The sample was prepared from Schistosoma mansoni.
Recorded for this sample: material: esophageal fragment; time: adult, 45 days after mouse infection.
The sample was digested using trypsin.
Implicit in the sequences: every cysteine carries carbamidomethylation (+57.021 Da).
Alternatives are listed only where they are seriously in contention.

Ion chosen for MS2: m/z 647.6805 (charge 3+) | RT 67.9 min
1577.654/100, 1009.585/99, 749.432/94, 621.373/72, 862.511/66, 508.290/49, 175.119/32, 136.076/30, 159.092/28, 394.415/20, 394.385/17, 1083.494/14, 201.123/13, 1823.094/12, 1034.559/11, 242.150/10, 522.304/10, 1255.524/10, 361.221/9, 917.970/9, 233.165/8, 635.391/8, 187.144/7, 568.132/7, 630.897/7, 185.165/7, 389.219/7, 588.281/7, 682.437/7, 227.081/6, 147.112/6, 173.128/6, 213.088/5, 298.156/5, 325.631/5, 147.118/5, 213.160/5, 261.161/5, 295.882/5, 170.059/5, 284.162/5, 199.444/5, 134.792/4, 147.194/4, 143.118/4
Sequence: KWGTDESKFIQIFVSR [near certain, 98%]
Mods: none
Calculated monoisotopic mass: 1940.0156 Da
Error: +2.1 ppm
Intensity explained: 58%
Protein: Annexin (G4VI62)
Measured neutral mass: 1940.020 Da
Fragment assignments:
175.119	y_1
361.221	y_3
508.290	y_4
621.373	y_5
749.432	y_6
862.511	y_7
1009.585	y_8
588.281	b_5
298.156	b_2-NH3
233.165	internal FI-CO
242.150	internal IQ
261.161	internal FI
389.219	internal FIQ
159.092	imm W